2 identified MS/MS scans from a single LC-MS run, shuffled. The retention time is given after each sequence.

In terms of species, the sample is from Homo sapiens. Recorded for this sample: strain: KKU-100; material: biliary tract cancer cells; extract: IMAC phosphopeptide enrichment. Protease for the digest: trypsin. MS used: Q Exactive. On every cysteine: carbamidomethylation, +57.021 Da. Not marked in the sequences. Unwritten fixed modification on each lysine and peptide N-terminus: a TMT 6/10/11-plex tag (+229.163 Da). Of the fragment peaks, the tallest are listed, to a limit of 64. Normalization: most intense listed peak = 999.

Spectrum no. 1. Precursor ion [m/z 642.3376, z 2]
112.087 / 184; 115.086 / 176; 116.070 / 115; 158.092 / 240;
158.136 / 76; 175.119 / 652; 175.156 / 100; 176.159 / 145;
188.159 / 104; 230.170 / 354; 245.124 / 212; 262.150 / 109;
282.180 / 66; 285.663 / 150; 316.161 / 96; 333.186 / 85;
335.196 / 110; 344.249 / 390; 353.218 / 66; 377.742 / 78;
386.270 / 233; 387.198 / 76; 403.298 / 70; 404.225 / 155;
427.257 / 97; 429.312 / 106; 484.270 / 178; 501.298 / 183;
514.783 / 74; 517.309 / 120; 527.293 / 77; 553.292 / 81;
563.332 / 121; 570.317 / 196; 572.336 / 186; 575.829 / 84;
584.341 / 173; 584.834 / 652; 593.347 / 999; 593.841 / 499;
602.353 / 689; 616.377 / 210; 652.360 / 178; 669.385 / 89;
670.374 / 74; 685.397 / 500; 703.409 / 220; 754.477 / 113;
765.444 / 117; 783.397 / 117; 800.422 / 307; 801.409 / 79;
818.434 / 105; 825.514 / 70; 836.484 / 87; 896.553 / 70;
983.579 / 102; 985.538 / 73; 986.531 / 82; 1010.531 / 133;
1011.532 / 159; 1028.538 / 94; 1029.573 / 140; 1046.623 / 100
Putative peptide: RDS[Phospho]VLAASR
Match probability: 0.99
Identified fragments:
| m/z | ion |
|---|---|
| 112.087 | immonium R-NH3 |
| 158.092 | y1-NH3 |
| 175.119 | y1 |
| 230.170 | whole tag |
| 245.124 | y2-NH3 |
| 262.150 | y2 |
| 316.161 | y3-NH3 |
| 333.186 | y3 |
| 335.196 | b4-H3PO4++ |
| 386.270 | b1 |
| 387.198 | y4-NH3 |
| 404.225 | y4 |
| 427.257 | b6-H3PO4++ |
| 484.270 | b2-NH3 |
| 501.298 | b2 |
| 517.309 | y5 |
| 570.317 | b3-H3PO4 |
| 593.347 | precursor-H3PO4++ |
| 616.377 | y6 |
| 669.385 | b4-H3PO4 |
| 685.397 | y7-H3PO4 |
| 800.422 | y8-H3PO4 |
Retention time: 37.8 min

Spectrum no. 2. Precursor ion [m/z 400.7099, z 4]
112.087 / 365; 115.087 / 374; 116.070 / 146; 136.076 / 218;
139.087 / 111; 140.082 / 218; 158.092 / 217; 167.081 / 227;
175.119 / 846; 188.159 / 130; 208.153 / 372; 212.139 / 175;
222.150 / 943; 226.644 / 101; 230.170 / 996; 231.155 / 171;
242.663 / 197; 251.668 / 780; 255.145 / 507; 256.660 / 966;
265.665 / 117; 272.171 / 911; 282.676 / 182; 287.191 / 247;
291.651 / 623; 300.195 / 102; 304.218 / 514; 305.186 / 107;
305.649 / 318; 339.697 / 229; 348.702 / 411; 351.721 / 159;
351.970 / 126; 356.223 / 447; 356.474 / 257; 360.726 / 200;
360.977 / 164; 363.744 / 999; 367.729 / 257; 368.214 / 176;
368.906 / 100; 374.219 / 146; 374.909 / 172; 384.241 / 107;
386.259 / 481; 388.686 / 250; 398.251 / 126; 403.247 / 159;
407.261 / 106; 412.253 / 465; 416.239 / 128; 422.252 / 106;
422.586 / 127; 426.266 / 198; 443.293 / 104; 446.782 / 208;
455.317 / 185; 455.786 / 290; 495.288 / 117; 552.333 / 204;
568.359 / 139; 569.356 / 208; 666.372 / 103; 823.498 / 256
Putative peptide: GRS[Phospho]PS[Phospho]PKPR
Match probability: 0.99
Identified fragments:
| m/z | ion |
|---|---|
| 112.087 | immonium R-NH3 |
| 158.092 | y1-NH3 |
| 175.119 | y1 |
| 222.150 | b2++ |
| 230.170 | whole tag |
| 255.145 | y2-NH3 |
| 256.660 | b3-H3PO4++ |
| 272.171 | y2 |
| 287.191 | b1 |
| 305.186 | b4-H3PO4++ |
| 305.649 | b3++ |
| 363.744 | y4++ |
| 388.686 | b5-H3PO4++ |
| 398.251 | y5-H3PO4++ |
| 426.266 | b2-NH3 |
| 443.293 | b2 |
| 446.782 | y6-H3PO4++ |
Retention time: 30.3 min